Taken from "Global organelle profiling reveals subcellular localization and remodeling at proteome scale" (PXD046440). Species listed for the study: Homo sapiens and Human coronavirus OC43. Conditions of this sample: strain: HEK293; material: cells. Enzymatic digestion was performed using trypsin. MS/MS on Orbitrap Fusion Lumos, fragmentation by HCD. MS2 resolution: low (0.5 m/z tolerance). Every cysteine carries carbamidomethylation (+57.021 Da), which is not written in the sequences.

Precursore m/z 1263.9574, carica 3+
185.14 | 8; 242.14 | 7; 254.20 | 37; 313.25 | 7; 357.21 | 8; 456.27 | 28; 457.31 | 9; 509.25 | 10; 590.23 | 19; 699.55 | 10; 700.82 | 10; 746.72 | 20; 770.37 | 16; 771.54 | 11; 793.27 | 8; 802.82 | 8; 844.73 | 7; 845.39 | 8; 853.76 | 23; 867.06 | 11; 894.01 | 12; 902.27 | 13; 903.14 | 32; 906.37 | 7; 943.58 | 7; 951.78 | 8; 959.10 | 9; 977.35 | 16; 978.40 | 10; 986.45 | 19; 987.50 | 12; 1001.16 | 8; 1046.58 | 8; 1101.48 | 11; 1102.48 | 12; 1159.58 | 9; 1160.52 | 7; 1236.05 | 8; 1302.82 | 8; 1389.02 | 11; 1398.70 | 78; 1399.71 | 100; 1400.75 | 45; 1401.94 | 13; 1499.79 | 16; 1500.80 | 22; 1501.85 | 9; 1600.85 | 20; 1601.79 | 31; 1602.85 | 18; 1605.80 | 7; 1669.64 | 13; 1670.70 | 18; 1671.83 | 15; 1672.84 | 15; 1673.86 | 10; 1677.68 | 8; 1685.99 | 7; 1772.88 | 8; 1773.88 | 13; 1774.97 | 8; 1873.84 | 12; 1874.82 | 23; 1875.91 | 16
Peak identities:
| m/z | ion |
|---|---|
| 456.27 | y4 |
| 357.21 | y6(2+) +QE |
| 770.37 | y7 +G |
| 986.45 | y9 +SE |
| 1101.48 | y10 +D |
| 1398.70 | y13 +PSL |
| 1499.79 | y14 +T |
| 1600.85 | y15 +T |
| 1671.83 | y16 +A |
| 1772.88 | y17 +T |
| 1873.84 | y18 +T |
| 254.20 | b2 +RP |
| 793.27 | b7 |
| 906.37 | b8 +L |
| 977.35 | b9 +A |
| 802.82 | b15(2+) |
| 867.06 | b16(2+) +Q |
| 959.10 | b18(2+) +AI |
| 509.25 | b5-H3PO4 |
| 590.23 | b5-NH3 |
| 1159.58 | b11-H2O |
| 853.76 | b17-H3PO4(2+) |
| 1046.58 | b21-H3PO4(2+) |
| 1236.05 | b24-H2O(2+) |
| 313.25 | a3 |
| 457.31 | y4+i |
| 978.40 | b9+i |
| 987.50 | y9+i |
| 1672.84 | y16+i |
Top candidate: RPSS(+79.97)VGELASLGQELQAITTATTPSLDSEGQEPALR
Match probability: 50%
Other candidates: RPS(+79.97)SVGELASLGQELQAITTATTPSLDSEGQEPALR - 45%
Localization is not certain.
Protein match: WD repeat-containing protein 62 (WDR62, O43379); Position in protein: 1246-1281